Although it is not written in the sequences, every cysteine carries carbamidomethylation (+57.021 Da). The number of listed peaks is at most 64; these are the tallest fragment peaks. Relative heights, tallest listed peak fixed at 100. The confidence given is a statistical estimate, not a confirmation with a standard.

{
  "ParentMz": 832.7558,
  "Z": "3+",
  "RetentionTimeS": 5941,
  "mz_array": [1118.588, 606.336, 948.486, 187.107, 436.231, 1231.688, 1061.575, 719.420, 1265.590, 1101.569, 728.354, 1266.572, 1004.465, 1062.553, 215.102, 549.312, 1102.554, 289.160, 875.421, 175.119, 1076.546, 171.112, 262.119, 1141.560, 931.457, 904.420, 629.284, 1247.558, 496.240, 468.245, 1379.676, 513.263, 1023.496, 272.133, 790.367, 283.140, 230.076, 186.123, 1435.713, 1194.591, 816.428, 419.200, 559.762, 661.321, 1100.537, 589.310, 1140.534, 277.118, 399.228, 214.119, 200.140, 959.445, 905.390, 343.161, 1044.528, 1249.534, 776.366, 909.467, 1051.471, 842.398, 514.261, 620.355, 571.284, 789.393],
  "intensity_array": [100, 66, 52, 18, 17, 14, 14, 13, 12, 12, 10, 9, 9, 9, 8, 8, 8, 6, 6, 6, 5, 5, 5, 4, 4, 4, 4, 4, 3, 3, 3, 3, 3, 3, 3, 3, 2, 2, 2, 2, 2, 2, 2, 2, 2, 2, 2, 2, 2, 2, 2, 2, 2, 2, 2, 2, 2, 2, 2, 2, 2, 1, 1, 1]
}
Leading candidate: DVDGKNVFEGGFLGLDNIGLFNR - firm
PTMs: none; Molecular formula: C112H170N30O35; Precursor mass error: +0.4 ppm; Protein match: Mannosyl-oligosaccharide glucosidase (SMACR_02453, A0A8S8ZVH8); Location: 544-566; Order not shown by the fragments: D1-V2, D3-N6, D16-N17
Peak annotations:
int. LG: 171.11
y1: 175.12
int. GK: 186.12
a2: 187.11
int. NV: 214.12
b2: 215.10
int. DN: 230.08
int. FN: 262.12
y2-NH3: 272.13
int. FE: 277.12
y2: 289.16
int. LDN: 343.16
y3-NH3: 419.20
y3: 436.23
y4: 549.31
b11^2: 559.76
y5-NH3: 589.31
y5: 606.34
b6: 629.28
y6: 719.42
b7: 728.35
y7-NH3: 816.43
b8: 875.42
y8-NH3: 931.46
y8: 948.49
b9: 1004.47
y9-NH3: 1044.53
y9: 1061.58
y10-NH3: 1101.57
y10: 1118.59
y21^2: 1141.56
y11: 1231.69
b12-H2O: 1247.56
b12: 1265.59

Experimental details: The sample was sourced from Sordaria macrospora. Recorded for this sample: strain: R19027 (wild type); genotype: wild type; genome: PRJNA391581; material: mycelium; time: 7 days; medium: BMM liquid medium; method: trypsin digestion, pH 8. The enzyme used for digestion was trypsin.